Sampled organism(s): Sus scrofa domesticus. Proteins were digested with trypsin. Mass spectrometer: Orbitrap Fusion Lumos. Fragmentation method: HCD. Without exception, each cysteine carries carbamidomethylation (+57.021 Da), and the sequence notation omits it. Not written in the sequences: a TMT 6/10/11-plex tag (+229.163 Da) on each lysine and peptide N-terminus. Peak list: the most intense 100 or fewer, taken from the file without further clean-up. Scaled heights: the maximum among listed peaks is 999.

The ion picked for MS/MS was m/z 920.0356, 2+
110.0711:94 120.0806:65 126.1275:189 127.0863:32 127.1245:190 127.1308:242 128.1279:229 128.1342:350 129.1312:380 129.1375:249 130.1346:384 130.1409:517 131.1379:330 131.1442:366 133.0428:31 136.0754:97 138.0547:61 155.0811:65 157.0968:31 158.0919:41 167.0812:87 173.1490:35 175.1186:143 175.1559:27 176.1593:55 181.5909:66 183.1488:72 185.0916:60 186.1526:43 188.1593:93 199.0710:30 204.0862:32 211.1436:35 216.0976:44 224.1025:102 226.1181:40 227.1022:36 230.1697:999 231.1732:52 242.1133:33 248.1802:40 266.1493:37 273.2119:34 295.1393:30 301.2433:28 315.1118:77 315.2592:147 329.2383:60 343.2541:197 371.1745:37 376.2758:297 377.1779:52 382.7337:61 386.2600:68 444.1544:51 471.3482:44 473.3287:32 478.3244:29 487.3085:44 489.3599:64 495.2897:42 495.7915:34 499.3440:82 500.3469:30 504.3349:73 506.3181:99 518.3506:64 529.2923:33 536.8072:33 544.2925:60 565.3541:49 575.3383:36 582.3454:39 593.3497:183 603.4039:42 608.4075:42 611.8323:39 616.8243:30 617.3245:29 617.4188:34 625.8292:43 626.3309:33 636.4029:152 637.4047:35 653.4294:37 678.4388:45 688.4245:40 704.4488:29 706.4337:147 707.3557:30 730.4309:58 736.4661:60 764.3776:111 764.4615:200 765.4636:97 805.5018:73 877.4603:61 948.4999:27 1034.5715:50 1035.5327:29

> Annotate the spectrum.
- y1 +K, 376.2758
- y2 +L, 489.3599
- y3 +N, 603.4039
- y4 +T, 704.4488
- y7 +SEN, 1034.5715
- b1 +I, 343.2541
- b2 +Y, 506.3181
- b3 +S, 593.3497
- b4 +L, 706.4337
- b5 +V, 805.5018
- y2-H2O, 471.3482
- b3-H2O, 575.3383
- b4-H2O, 688.4245
- a1, 315.2592
- a2, 478.3244
- a3, 565.3541
- a4, 678.4388
- Y immonium, 136.0754
- cleaved tag, 230.1697
- tag reporter, 126.1275
- tag reporter, 127.1245
- tag reporter, 127.1308
- tag reporter, 128.1279
- tag reporter, 128.1342
- tag reporter, 129.1312
- tag reporter, 129.1375
- tag reporter, 130.1346
- tag reporter, 130.1409
- tag reporter, 131.1379
- tag reporter, 131.1442
- cleaved tag isotope, 231.1732

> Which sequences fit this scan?
IYSLVSENTNLK, secure, 99%

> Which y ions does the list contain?
y1, y2, y3, y4 and y7.

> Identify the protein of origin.
Uveal autoantigen with coiled-coil domains and ankyrin repeats (UACA, A0A8D1C0P2), residues 1126 to 1137 (other genes whose proteins hold it: 1).

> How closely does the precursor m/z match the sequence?
The mass error is +0.6 ppm, as the calculated m/z is 920.0350.